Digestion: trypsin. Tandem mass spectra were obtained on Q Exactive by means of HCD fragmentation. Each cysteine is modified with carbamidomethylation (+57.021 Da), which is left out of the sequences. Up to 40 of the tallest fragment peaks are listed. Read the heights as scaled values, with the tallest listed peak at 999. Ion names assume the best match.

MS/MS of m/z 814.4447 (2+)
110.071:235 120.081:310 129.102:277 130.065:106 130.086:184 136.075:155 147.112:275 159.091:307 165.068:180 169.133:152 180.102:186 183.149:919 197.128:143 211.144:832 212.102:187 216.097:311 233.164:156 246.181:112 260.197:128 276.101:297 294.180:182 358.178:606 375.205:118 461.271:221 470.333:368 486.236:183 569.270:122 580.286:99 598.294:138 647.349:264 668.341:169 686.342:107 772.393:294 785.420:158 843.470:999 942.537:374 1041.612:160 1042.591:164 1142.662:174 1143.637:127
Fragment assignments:
ion	m/z
y1-H2O	129.102
y1-NH3	130.086
y1	147.112
immonium W	159.091
internal VP-CO	169.133
a2	183.149
internal VP	197.128
b2	211.144
internal GSA	216.097
y2	246.181
internal M[Oxidation]Q	276.101
b3-CH4SO	294.180
b3	358.178
y5	461.271
b4	486.236
b5-H2O	569.270
internal PVWGSA	598.294
y6	647.349
b6-H2O	668.341
b7	785.420
y8	843.470
y9	942.537
y10	1041.612
y11	1142.662
Rank 1: PLM[Oxidation]QTVVPVWGSAVK
Probability correct: 99%
Modified residues: oxidation on M3 | Theoretical neutral mass: 1626.8803 Da | Error: -3.4 ppm | Intensity explained: 72% | Bond coverage: 10 of 14 | Precursor neutral mass: 1626.875 Da